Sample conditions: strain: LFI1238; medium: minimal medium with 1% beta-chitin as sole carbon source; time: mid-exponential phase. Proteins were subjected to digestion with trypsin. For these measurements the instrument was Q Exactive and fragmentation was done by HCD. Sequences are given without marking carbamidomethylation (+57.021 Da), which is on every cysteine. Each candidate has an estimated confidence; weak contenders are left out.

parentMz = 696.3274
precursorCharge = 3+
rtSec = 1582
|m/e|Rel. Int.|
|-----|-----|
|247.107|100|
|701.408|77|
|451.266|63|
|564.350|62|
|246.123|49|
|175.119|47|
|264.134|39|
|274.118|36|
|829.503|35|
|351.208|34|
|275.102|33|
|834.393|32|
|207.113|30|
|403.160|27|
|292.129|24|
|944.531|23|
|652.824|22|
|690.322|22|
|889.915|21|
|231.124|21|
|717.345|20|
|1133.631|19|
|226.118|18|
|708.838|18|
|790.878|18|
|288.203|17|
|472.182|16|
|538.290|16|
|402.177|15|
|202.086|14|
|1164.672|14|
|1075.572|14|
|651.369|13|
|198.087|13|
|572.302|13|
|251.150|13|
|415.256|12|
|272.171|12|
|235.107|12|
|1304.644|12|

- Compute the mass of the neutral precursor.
  Result 2085.960 Da; calc: (m/z − 1.00728) × 3.

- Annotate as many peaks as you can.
  * 175.119 = y1 +R
* 288.203 = y2 +L
* 451.266 = y3 +Y
* 564.350 = y4 +I
* 701.408 = y5 +H
* 351.208 = y5²⁺
* 829.503 = y6 +K
* 415.256 = y6²⁺
* 944.531 = y7 +D
* 1075.572 = y8 +M
* 538.290 = y8²⁺
* 1304.644 = y10 +ND
* 652.824 = y10²⁺
* 717.345 = y11²⁺ +E
* 790.878 = y12²⁺ +F
* 834.393 = y13²⁺ +S
* 292.129 = b2 +QY
* 708.838 = y11-NH3²⁺
* 889.915 = y14-NH3²⁺
* 274.118 = b2-H2O
* 275.102 = b2-NH3
* 402.177 = b3-H2O
* 403.160 = b3-NH3
* 264.134 = a2
* 690.322 = parent-H2O³⁺
* 207.113 = internal SF-CO
* 235.107 = internal SF
* 251.150 = internal HI

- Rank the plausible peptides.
  QYQSFENDMDKHIYLR
P(correct): 99%
Also possible: none